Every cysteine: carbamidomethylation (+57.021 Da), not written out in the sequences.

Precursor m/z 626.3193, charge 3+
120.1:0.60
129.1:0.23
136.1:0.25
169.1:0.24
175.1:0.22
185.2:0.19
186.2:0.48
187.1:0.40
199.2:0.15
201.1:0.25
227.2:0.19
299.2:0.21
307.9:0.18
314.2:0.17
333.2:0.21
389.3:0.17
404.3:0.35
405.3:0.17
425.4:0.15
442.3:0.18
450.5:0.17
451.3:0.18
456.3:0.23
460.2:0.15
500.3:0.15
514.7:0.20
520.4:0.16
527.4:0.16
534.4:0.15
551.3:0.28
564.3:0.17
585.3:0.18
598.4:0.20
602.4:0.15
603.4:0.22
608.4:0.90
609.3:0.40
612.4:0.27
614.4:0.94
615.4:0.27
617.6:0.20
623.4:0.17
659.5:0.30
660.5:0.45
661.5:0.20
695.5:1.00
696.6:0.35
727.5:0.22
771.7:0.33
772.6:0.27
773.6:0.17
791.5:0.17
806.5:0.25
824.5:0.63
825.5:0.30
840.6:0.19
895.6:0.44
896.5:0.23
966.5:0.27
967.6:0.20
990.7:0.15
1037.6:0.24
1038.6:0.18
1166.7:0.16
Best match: GQIEALVEAAAESGFAASR, secure, 99%
Modified residues: none
Elemental formula: C80H129N23O29
Calculated mass: 1875.9327 Da
Precursor mass error: +1.8 ppm
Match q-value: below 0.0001
Protein match: Uncharacterized protein (TGME49_221370, S8FE04)
Residues: 250-268
Residues whose order the peaks leave open: G1-Q2, E4-L6, A17-S18
Fragment assignments:
- y7, 695.5
- y6, 608.4
- y8, 824.5
- imm. F, 120.1
- b2, 186.2
- y9, 895.6
- y6 iso1, 609.3
- y4, 404.3
- y7 iso1, 696.6
- y8 iso1, 825.5
- y5, 551.3
- b6, 612.4
- y10, 966.5
- y8-H2O, 806.5
- b2-NH3, 169.1
- y11, 1037.6
- b9++, 456.3
- y9 iso1, 896.5
- y1, 175.1
- y3, 333.2
- b3, 299.2
- y10 iso1, 967.6
- b8, 840.6
- y11 iso1, 1038.6
- y12, 1166.7
- b11++, 527.4

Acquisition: This sample is of Toxoplasma gondii origin. The peptides result from digestion with trypsin. The instrument was Orbitrap Eclipse. MS2 resolution: low (0.5 m/z tolerance).